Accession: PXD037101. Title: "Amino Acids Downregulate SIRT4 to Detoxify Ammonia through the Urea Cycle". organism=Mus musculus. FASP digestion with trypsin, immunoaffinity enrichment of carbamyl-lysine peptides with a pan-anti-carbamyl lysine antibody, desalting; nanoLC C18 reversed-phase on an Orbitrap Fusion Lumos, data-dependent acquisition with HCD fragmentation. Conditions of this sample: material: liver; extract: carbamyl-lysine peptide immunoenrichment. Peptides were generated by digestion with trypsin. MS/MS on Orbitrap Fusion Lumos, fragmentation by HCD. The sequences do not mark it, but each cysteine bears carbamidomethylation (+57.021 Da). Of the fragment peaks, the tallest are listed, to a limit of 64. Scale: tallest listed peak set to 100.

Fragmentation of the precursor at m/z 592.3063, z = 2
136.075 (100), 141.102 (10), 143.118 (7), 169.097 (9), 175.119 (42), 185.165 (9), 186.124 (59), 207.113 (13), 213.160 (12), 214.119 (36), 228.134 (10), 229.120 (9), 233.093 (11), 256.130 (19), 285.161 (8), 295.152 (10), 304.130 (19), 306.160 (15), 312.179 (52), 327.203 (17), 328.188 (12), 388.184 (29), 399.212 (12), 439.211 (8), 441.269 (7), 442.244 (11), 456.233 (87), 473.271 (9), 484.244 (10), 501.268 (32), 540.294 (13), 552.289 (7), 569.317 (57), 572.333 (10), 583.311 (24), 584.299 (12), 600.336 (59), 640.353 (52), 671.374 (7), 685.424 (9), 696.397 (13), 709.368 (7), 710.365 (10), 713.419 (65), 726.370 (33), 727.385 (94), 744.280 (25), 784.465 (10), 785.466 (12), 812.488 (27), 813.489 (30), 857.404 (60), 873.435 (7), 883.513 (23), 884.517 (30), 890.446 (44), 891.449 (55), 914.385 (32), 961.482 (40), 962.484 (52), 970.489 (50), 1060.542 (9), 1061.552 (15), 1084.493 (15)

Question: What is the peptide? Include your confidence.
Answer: NVIMWLDHR, 99%

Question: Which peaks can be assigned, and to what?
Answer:
- 857.404: y6
- 186.124: a2
- 312.179: y2
- 970.489: y7
- 175.119: y1
- 214.119: b2
- 726.370: y5
- 327.203: b3
- 540.294: y4
- 295.152: y2-NH3

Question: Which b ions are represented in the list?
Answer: b2 and b3.

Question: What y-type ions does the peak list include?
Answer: y1, y2, y4, y5, y6 and y7.

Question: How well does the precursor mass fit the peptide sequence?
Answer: The deviation from the calculated m/z of 592.3057 is +1.1 ppm.

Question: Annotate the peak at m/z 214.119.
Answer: Peak at m/z 214.119, assigned b2: the first 2 residues (NV), charge 1+.